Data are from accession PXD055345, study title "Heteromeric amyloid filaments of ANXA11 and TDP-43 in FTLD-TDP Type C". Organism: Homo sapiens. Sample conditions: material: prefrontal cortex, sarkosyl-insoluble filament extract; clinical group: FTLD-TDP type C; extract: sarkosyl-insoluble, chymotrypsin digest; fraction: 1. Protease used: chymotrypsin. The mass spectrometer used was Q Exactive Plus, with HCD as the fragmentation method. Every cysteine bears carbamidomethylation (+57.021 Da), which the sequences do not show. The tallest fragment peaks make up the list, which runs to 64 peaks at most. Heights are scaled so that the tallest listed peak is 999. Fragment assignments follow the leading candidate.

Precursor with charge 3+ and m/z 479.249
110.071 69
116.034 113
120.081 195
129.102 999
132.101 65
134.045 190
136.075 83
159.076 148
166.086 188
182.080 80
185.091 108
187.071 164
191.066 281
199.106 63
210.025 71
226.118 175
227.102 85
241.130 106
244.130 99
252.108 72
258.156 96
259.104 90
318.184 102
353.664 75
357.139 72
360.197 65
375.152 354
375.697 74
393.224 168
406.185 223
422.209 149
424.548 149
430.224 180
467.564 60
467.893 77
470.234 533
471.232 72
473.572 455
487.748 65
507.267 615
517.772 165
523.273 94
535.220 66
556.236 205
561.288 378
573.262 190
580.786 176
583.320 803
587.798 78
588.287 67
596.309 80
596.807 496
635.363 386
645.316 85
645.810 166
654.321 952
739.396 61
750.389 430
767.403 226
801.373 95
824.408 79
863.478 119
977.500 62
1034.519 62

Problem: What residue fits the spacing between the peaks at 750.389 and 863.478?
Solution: Delta = 113.089; match: leucine or isoleucine (L/I) (residue mass 113.084).

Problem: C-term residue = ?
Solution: That is phenylalanine (F).

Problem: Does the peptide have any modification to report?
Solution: No modification to report.

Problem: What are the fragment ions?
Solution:
| m/z | ion |
|---|---|
| 166.086 | y1 +F |
| 393.224 | y3 +AR |
| 507.267 | y4 +N |
| 635.363 | y5 +K |
| 318.184 | y5++ |
| 750.389 | y6 +D |
| 375.697 | y6++ |
| 863.478 | y7 +L |
| 517.772 | y9++ +GN |
| 561.288 | y10++ +S |
| 596.807 | y11++ +A |
| 654.321 | y12++ +D |
| 244.130 | b2 +KD |
| 573.262 | b6 |
| 801.373 | b8 +LD |
| 587.798 | y11-H2O++ |
| 588.287 | y11-NH3++ |
| 645.316 | y12-H2O++ |
| 645.810 | y12-NH3++ |
| 226.118 | b2-H2O |
| 227.102 | b2-NH3 |
| 556.236 | b6-NH3 |
| 473.572 | prec-NH3+++ |
| 159.076 | AS internal |
| 187.071 | DA internal |
| 259.104 | SGN internal |
| 120.081 | immonium F |

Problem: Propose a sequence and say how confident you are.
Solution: KDASGNLDKNARF
Certainty: 99%

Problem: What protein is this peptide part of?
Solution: Dedicator of cytokinesis protein 9 (DOCK9, Q9BZ29), residues 534 to 546.

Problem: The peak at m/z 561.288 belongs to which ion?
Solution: The annotation at m/z 561.288 is y10++, which stands for the last 10 residues (SGNLDKNARF), charge 2+.

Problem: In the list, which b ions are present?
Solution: b2, b6 and b8.

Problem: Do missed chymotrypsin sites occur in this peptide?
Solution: 1: after L7.